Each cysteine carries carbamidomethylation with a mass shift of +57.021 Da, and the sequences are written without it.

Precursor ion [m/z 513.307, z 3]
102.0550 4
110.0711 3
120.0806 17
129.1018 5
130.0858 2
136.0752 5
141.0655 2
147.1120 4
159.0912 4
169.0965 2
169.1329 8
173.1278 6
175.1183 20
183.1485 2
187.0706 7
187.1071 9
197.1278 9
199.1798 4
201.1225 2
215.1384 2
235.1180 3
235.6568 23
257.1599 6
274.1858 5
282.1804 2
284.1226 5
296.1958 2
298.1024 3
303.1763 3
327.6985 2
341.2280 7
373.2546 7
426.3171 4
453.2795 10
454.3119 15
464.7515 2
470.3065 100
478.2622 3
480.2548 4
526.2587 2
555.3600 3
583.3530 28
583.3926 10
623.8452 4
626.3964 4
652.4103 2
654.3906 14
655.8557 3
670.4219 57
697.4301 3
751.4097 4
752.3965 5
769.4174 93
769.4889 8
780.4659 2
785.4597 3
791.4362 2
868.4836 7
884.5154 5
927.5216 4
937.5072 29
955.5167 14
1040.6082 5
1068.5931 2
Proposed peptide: RALLEADVSLPVVR
Certainty: high
Formula: C68H120N20O20 | Cleavages seen: 11 of 13 | Measured neutral mass: 1536.899 Da
Identified fragments:
| m/z | ion |
|---|---|
| 102.06 | imm. E |
| 169.10 | internal VS-H2O |
| 169.13 | internal PV-CO |
| 173.13 | internal SL-CO |
| 175.12 | y1 |
| 187.07 | internal AD |
| 187.11 | internal VS |
| 197.13 | internal PV |
| 201.12 | internal SL |
| 235.66 | y4²⁺ |
| 257.16 | y2-NH3 |
| 274.19 | y2 |
| 296.20 | internal PVV |
| 327.70 | b6²⁺ |
| 341.23 | b3 |
| 373.25 | y3 |
| 426.32 | a4 |
| 453.28 | y4-NH3 |
| 454.31 | b4 |
| 470.31 | y4 |
| 478.26 | b9²⁺ |
| 555.36 | a5 |
| 583.35 | b5 |
| 583.39 | y5 |
| 626.40 | a6 |
| 652.41 | y6-H2O |
| 654.39 | b6 |
| 670.42 | y6 |
| 751.41 | b7-H2O |
| 752.40 | b7-NH3 |
| 769.42 | b7 |
| 769.49 | y7 |
| 868.48 | b8 |
| 884.52 | y8 |
| 927.52 | a9 |
| 937.51 | b9-H2O |
| 955.52 | b9 |
| 1040.61 | a10 |
| 1068.59 | b10 |

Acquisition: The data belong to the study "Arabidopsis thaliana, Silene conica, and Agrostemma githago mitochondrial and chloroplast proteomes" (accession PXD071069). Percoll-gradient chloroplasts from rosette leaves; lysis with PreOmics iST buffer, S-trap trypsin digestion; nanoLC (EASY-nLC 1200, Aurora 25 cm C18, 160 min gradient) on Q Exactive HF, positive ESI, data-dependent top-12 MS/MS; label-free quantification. Recorded for this sample: organism: Arabidopsis thaliana; strain: Col-0; material: purified chloroplasts from rosette leaves; time: about 9 weeks after sowing; medium: potting mix, short day (10 h light); extract: PreOmics iST lysis, S-trap tryptic digest. Enzyme used for proteolysis: trypsin. For these measurements the instrument was Q Exactive HF and fragmentation was done by HCD.